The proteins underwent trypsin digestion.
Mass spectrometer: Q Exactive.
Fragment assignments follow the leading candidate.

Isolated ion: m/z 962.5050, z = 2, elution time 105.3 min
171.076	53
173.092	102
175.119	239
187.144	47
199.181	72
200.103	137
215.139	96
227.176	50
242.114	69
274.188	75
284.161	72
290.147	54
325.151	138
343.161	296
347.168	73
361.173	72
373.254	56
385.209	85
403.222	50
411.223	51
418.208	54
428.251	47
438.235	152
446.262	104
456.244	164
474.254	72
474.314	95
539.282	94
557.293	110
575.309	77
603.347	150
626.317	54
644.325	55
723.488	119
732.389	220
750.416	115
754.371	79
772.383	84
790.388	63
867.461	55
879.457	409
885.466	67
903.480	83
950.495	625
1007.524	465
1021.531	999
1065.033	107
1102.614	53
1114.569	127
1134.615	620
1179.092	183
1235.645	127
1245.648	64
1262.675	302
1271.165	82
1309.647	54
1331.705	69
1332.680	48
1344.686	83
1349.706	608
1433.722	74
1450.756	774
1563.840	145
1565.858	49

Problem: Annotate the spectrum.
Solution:
mz,ion
175.119,y1 +R
274.188,y2 +V
373.254,y3 +V
603.347,y5 +ET
732.389,y6 +E
879.457,y7 +F
950.495,y8 +A
1021.531,y9 +A
1134.615,y10 +L
1262.675,y11 +Q
1349.706,y12 +S
1450.756,y13 +T
1563.840,y14 +L
173.092,b2 +AT
361.173,b4 +ST
474.254,b5 +L
575.309,b6 +T
790.388,b8 +SQ
903.480,b9 +L
1245.648,y11-NH3
1331.705,y12-H2O
1332.680,y12-NH3
1433.722,y13-NH3
867.461,y16-H2O 2+
242.114,b3-H2O
343.161,b4-H2O
456.244,b5-H2O
557.293,b6-H2O
644.325,b7-H2O
772.383,b8-H2O
885.466,b9-H2O
446.262,a5
187.144,internal TL-CO
215.139,internal TL
403.222,internal TSTL

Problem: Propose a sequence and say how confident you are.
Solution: ATSTLTSQLAAFEETVVR (almost certain, 99%)

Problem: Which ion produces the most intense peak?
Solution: m/z 1021.531 is due to y9, that is, the last 9 residues (AAFEETVVR), charge 1+.